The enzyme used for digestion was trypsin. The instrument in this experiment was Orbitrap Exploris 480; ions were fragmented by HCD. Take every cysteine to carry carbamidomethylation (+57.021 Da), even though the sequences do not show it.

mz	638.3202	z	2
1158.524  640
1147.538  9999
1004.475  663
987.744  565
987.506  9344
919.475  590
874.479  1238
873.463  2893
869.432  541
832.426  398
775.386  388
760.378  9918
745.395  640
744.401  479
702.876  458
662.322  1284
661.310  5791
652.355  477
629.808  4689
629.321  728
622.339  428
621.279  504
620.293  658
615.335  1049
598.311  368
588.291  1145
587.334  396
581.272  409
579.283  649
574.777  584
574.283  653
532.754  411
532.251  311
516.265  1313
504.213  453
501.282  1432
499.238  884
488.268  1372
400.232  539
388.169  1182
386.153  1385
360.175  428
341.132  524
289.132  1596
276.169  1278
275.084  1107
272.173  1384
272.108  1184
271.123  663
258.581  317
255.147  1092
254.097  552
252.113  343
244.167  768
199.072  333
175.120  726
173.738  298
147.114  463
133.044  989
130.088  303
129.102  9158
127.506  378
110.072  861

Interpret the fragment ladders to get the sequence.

The precursor ion at m/z 638.3202 carries charge 2+, so its neutral mass is 1274.626 Da.

Take water plus a proton (19.018) as the start and read the y series from the C-terminus:
y1 175.120: +156.102 = R
y2 272.173: +97.053 = P
y3 400.232: +128.059 = Q
y4 501.282: +101.050 = T
y5 661.310: +160.028 = C(+57.02)
y6 760.378: +99.068 = V
y7 873.463: +113.085 = L/I
y8 987.506: +114.043 = N
y9 1147.538: +160.032 = C(+57.02)
How far from the last y ion to MH+? 128.10 = K

b fragments, read from the N-terminus, starting with one proton (1.007):
b2 289.132: +288.125 = a gap, perhaps C(+57.02) + K
b4 516.265: +227.133 = a gap, perhaps A + R, or L/I + N, or Q + V
b5 615.335: +99.070 = V
b 1004.475: +389.140 = an unresolved gap
Interval from the last b ion to the full peptide (MH+ less H2O): 253.15 = a gap, perhaps P + R

The assignment is KCNIVCTQPR, and calculation gives its mass as 1274.622 Da. The ladders do not distinguish L from I.

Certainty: confident
Fragment ions:
ion	m/z
immonium C(cam)	133.044
y1	175.120
y2-NH3	255.147
b2-H2O	271.123
b2-NH3	272.108
y2	272.173
int(CN)	275.084
b2	289.132
b3-NH3	386.153
int(CNI)	388.169
y3	400.232
a4	488.268
b4-NH3	499.238
y4	501.282
b4	516.265
a5	587.334
b5-NH3	598.311
b5	615.335
precursor-H2O²⁺	629.321
precursor-NH3²⁺	629.808
y5	661.310
y6	760.378
y7	873.463
y8	987.506
b8	1004.475
y9	1147.538